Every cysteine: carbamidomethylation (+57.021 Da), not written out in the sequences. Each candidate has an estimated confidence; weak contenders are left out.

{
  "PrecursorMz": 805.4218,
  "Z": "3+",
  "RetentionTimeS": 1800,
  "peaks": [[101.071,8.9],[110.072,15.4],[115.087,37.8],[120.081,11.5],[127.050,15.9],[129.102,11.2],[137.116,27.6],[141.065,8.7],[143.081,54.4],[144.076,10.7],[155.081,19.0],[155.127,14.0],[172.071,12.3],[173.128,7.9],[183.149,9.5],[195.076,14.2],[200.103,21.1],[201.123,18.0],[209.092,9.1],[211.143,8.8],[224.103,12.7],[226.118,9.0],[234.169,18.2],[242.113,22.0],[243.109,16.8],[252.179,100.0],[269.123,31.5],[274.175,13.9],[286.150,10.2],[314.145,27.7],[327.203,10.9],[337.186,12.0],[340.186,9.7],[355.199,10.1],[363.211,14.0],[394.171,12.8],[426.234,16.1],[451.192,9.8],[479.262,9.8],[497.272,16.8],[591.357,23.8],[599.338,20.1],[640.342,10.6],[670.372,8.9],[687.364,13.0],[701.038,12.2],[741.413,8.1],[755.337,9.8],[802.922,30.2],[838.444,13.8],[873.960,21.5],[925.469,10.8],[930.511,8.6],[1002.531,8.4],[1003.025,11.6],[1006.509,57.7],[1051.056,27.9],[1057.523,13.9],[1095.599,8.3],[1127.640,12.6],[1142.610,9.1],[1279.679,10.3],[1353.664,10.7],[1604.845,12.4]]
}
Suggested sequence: AAGNPGSLAAPIDHK[+8.0142]PCSAPLEPK[+8.0142] [0.99]
Mods: a heavy SILAC label on K15 and a heavy SILAC label on K24
Calculated mass: 2413.2395 Da
Precursor mass error: +1.7 ppm
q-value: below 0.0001
Source protein: Mediator of DNA damage checkpoint protein 1 (MDC1, Q14676)
Position in protein: 1726-1749
Observed mass: 2413.244 Da
Peak labels:
m/z 110.072: immonium H
m/z 115.087: a2
m/z 137.116: y1-H2O
m/z 143.081: b2
m/z 144.076: internal GN-CO
m/z 155.081: internal PG
m/z 155.127: y1
m/z 172.071: internal GN
m/z 173.128: internal SL-CO
m/z 183.149: internal PI-CO
m/z 200.103: b3
m/z 201.123: internal SL
m/z 211.143: internal PI
m/z 224.103: internal PGS-H2O
m/z 234.169: y2-H2O
m/z 242.113: internal PGS
m/z 243.109: internal AGN
m/z 252.179: y2
m/z 269.123: internal GNP
m/z 274.175: internal HK[+8.0142]
m/z 286.150: a4
m/z 314.145: b4
m/z 340.186: internal PLE
m/z 355.199: internal PGSL
m/z 363.211: y3-H2O
m/z 394.171: b5-NH3
m/z 426.234: internal PGSLA
m/z 451.192: b6-NH3
m/z 497.272: internal PGSLAA
m/z 591.357: y5
m/z 599.338: internal PIDHK[+8.0142]
m/z 640.342: y11++
m/z 802.922: y14++
m/z 838.444: y15++
m/z 873.960: y16++
m/z 930.511: y17++
m/z 1002.531: y19++
m/z 1003.025: y19++ isotope
m/z 1006.509: y9
m/z 1051.056: y20++
m/z 1142.610: y10
m/z 1279.679: y11
m/z 1604.845: y14

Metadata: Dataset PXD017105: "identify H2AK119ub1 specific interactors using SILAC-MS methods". Sample species: Homo sapiens. Peptides were produced with trypsin as the protease. The mass spectrometer used was Q Exactive, with HCD as the fragmentation method.